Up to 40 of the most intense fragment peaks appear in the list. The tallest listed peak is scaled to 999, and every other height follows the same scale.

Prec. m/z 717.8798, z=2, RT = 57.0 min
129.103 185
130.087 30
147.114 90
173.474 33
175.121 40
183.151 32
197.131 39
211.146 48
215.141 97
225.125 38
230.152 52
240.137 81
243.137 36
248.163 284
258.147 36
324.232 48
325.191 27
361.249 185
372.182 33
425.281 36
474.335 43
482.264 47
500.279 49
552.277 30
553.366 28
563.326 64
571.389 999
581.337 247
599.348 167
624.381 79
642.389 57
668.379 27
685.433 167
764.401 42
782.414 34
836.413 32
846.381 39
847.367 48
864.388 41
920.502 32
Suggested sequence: ELEKVC(+47.98)NPIITK (fairly high, 90%)
Modified residues: trioxidation on C6 | Elemental formula: C61H107N15O22S | Explained intensity: 86% | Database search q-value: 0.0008 | Neutral mass: 1433.745 Da
Peak annotations: y1-H2O at 129.103, y1-NH3 at 130.087, y1 at 147.114, int PI-CO at 183.151, int PI at 211.146, a2 at 215.141, b2-H2O at 225.125, y2-H2O at 230.152, int EK-H2O at 240.137, b2 at 243.137, y2 at 248.163, int EK at 258.147, int PII at 324.232, int NPI at 325.191, y3 at 361.249, b3 at 372.182, int PIIT at 425.281, y4 at 474.335, b4-H2O at 482.264, b4 at 500.279, y5 at 571.389, b5-H2O at 581.337, b5 at 599.348, y6 at 685.433, b7-H2O at 846.381, b7-NH3 at 847.367, b7 at 864.388

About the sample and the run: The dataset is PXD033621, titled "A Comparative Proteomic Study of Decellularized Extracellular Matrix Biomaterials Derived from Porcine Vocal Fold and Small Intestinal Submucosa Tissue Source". Organism: Sus scrofa. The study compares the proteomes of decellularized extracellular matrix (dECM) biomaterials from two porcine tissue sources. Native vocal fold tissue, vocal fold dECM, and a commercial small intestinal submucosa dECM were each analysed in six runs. Conditions of this sample: material: small intestinal submucosa; treatment: decellularized (commercial). Peptides were generated by digestion with trypsin. Spectra from Orbitrap Fusion.